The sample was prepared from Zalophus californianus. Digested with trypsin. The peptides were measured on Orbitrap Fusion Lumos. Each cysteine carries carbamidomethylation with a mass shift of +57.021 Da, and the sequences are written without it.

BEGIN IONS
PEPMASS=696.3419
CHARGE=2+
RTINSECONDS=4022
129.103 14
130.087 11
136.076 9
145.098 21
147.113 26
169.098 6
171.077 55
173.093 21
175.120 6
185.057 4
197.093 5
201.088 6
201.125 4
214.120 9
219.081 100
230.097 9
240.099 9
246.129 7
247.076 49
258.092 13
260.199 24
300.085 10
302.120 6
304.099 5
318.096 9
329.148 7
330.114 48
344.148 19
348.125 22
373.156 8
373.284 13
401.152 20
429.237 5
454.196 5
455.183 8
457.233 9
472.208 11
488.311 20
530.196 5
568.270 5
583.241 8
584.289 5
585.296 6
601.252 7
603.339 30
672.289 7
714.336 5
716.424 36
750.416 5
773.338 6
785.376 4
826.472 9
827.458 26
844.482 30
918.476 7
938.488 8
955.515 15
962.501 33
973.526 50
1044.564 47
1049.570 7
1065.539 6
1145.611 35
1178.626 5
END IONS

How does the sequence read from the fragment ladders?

A precursor at m/z 696.3419 with charge 2+ means a neutral mass of 1390.669 Da.

The y ions, taken from the C-terminus, build up from water plus a proton (19.018):
y1 147.113: +128.095 = K
y2 260.199: +113.086 = L/I
y3 373.284: +113.085 = L/I
y4 488.311: +115.027 = D
y5 603.339: +115.028 = D
y6 716.424: +113.085 = L/I
y7 844.482: +128.058 = Q
y8 973.526: +129.044 = E
y9 1044.564: +71.038 = A
y10 1145.611: +101.047 = T
Gap from the last y ion to MH+: 246.07 = a gap that fits D + M (order open)

From a start of one proton (1.007), the b ions read from the N-terminal end:
b2 247.076: +246.069 = a gap that fits D + M (order open)
b3 348.125: +101.049 = T

The steps fix (246.069 Da)TAEQLDDLLK, where a mass stands for residues that they leave open. L is written for L/I.

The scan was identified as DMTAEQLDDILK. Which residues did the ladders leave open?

246.069 Da is DM, whose residues add up to 246.067.
Calculated mass 1390.665 Da; observed 1390.669 Da.

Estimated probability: 99%
Marked peaks:
| m/z | ion |
|---|---|
| 129.10 | y1-H2O |
| 130.09 | y1-NH3 |
| 145.10 | internal TA-CO |
| 147.11 | y1 |
| 173.09 | internal TA |
| 201.09 | internal AE |
| 219.08 | a2 |
| 247.08 | b2 |
| 260.20 | y2 |
| 329.15 | internal AEQ |
| 330.11 | b3-H2O |
| 344.15 | internal LDD |
| 348.13 | b3 |
| 373.28 | y3 |
| 401.15 | b4-H2O |
| 457.23 | internal LDDI |
| 472.21 | internal QLDD |
| 488.31 | y4 |
| 530.20 | b5-H2O |
| 603.34 | y5 |
| 716.42 | y6 |
| 826.47 | y7-H2O |
| 827.46 | y7-NH3 |
| 844.48 | y7 |
| 955.52 | y8-H2O |
| 973.53 | y8 |
| 1044.56 | y9 |
| 1145.61 | y10 |
Probably mixed in: VNPCIGGVILFHETLYQK (3+, m/z 696.71): b2 214.12, b5 584.29, y7 918.48, y8 1065.54, y9 1178.63